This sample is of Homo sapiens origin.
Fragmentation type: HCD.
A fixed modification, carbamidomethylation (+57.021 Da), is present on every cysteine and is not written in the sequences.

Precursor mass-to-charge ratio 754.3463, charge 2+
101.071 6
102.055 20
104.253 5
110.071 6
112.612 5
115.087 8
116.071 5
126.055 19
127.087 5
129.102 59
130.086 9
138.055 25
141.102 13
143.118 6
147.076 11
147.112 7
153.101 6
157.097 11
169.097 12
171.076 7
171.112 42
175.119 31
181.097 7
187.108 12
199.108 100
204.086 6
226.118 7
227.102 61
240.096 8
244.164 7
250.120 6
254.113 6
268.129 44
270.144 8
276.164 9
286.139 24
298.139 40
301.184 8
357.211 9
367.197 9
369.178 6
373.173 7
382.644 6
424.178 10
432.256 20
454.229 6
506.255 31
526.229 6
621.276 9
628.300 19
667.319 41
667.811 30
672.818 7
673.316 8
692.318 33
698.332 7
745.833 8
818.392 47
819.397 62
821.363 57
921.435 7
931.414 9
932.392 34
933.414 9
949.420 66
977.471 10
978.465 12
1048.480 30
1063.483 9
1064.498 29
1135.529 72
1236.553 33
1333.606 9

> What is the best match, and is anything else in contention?
SSPTSVQEADETTR
Posterior probability: 99%

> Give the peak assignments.
y1 (175.119), y2 (276.164), y4 (506.255), y5 (621.276), y6 (692.318), y7 (821.363), y8 (949.420), y9 (1048.480), y10 (1135.529), y11 (1236.553), y12 (1333.606), y12^2+ (667.319), b4 (373.173), y8-H2O (931.414), y8-NH3 (932.392), b3-H2O (254.113), a2 (147.076), parent-NH3^2+ (745.833), int. SPT-H2O (268.129), int. SPT (286.139), immonium Q (101.071), immonium E (102.055)

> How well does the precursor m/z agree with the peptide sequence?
-1.2 ppm, based on a calculated m/z of 754.3472.

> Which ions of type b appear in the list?
b4.